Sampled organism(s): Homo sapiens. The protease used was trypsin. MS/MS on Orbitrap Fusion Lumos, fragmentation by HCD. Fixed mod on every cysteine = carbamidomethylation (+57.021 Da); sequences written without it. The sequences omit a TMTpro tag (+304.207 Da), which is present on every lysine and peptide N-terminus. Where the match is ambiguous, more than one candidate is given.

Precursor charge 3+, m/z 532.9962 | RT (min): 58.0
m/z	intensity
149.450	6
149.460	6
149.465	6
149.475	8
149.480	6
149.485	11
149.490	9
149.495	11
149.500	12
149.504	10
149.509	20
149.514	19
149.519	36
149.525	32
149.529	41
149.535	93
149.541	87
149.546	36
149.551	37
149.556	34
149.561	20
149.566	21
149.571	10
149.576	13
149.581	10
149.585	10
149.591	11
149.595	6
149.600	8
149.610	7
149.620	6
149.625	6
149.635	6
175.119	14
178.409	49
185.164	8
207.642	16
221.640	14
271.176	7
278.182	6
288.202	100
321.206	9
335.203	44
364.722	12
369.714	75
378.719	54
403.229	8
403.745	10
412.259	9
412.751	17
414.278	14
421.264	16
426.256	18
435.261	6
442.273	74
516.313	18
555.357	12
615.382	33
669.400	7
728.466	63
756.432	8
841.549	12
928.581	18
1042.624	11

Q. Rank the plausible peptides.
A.
* HLNSILVLDLR: 0.99

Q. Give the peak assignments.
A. 175.12 = y1, 221.64 = b1++, 271.18 = y2-NH3, 278.18 = b2++, 288.20 = y2, 335.20 = b3++, 369.71 = b4-H2O++, 378.72 = b4++, 403.23 = y3, 414.28 = a1, 426.26 = b5-H2O++, 435.26 = b5++, 442.27 = b1, 516.31 = y4, 555.36 = b2, 615.38 = y5, 669.40 = b3, 728.47 = y6, 756.43 = b4, 841.55 = y7, 928.58 = y8, 1042.62 = y9